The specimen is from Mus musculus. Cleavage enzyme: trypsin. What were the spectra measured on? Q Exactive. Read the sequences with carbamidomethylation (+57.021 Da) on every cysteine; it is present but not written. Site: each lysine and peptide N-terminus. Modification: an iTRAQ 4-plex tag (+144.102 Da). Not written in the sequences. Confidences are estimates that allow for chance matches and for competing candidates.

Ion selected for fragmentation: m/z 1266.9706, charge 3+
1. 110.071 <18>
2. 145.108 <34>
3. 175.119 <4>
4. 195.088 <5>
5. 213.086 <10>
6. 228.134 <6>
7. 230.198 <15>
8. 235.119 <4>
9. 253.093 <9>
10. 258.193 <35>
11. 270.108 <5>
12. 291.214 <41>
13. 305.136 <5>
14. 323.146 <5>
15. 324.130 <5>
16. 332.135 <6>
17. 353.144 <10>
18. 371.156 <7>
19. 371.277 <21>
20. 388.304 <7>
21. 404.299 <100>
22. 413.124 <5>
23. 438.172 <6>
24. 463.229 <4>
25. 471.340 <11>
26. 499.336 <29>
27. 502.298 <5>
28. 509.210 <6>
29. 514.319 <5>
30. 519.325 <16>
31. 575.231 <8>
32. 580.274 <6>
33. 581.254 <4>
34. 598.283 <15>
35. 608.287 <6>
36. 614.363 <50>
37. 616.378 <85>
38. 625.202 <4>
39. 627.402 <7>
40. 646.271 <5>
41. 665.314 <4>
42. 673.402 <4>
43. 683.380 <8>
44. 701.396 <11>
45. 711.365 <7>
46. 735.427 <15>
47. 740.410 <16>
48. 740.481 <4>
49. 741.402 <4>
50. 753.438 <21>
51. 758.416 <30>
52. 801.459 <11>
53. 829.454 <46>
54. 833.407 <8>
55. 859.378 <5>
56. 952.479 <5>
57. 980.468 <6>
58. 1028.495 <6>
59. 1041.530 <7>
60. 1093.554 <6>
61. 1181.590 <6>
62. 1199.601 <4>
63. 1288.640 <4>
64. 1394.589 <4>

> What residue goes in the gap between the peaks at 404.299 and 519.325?
Here the gap is 115.026, a match for aspartate (D) with its residue mass of 115.027.

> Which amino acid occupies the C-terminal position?
Lysine, written K.

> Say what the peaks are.
291.214 y1, 404.299 y2, 519.325 y3, 616.378 y4, 753.438 y5, 1028.495 y7, 1288.640 y9, 258.193 b1, 371.277 b2, 499.336 b3, 614.363 b4, 701.396 b5, 758.416 b6, 829.454 b7, 1041.530 b9, 1199.601 b11, 502.298 y3-17, 735.427 y5-18, 683.380 b5-18, 740.410 b6-18, 1181.590 b11-18, 230.198 a1, 471.340 a3, 673.402 a5, 801.459 a7, 195.088 internal-HG, 213.086 internal-PD, 228.134 internal-LN, 235.119 internal-HP, 253.093 internal-HD, 270.108 internal-PDG, 323.146 internal-HGQ, 324.130 internal-HDA, 371.156 internal-PDGT, 413.124 internal-CDH, 438.172 internal-GQHD, 463.229 internal-HPDI, 598.283 internal-PDGTLN, 110.071 immonium H, 145.108 tag ion

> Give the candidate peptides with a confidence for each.
LLQDSGAPDGTLNIIHGQHDAVNFICDHPDIK
Confidence: confident

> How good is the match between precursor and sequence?
Since the calculated m/z is 1266.9752, the error works out to -3.7 ppm.

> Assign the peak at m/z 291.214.
m/z 291.214 corresponds to y1, i.e. the last residue (K), charge 1+.